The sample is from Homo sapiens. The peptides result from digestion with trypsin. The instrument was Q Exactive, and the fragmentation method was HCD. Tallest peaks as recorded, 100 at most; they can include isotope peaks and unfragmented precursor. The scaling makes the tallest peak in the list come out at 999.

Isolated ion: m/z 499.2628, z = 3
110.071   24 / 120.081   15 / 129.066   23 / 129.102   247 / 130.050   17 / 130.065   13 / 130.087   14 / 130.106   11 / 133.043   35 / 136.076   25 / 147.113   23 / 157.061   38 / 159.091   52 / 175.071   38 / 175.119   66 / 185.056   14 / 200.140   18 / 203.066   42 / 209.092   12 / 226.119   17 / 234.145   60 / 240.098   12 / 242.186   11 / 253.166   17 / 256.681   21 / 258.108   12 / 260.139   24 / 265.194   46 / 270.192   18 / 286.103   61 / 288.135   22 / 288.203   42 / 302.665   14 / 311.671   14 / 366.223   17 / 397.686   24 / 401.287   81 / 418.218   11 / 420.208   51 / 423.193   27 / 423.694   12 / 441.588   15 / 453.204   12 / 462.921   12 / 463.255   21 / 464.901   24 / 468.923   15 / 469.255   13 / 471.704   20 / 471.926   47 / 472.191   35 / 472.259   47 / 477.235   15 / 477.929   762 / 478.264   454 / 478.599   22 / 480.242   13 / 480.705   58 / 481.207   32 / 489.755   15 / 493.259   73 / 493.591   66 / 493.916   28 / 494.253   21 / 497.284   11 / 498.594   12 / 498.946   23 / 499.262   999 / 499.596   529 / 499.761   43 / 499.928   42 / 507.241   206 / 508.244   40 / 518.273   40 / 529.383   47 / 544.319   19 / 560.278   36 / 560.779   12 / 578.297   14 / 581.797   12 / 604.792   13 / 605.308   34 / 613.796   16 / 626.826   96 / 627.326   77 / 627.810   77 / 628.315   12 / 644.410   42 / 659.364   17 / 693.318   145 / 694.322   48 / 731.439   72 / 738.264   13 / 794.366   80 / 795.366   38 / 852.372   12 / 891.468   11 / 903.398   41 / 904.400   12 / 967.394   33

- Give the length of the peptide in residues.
  It contains 12 residues.

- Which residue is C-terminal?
  Arginine (R).

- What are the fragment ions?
  Imm-C(cam) 133.04
y1 175.12
b2-NH3 253.17
y4-NH3++ 256.68
y4++ 265.19
b2 270.19
y2 288.20
y6++ 366.22
y3 401.29
precursor-CH4SO+++ 477.93
precursor-CH4SO+++ M+1 478.26
precursor-CH4SO+++ M+2 478.60
y8++ 489.76
precursor-H2O+++ 493.26
precursor-H2O+++ M+1 493.59
precursor+++ 499.26
precursor+++ M+1 499.60
precursor+++ M+2 499.93
b4 518.27
y4 529.38
y10-CH4SO++ 581.80
b10++ 604.79
b5 605.31
y10++ 613.80
y5 644.41
y6 731.44
b7 852.37
y7 891.47
b8-CH4SO 903.40
b8-CH4SO M+1 904.40
b8 967.39

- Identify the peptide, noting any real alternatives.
  1. LRTM(+15.99)SC(+57.02)SDKILR, probability 0.99

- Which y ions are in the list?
  y1, y2, y3, y4, y5, y6, y7, y8 and y10.

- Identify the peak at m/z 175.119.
  That peak, m/z 175.119, is y1: the last residue (R), charge 1+.

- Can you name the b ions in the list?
  b2, b4, b5, b7, b8 and b10.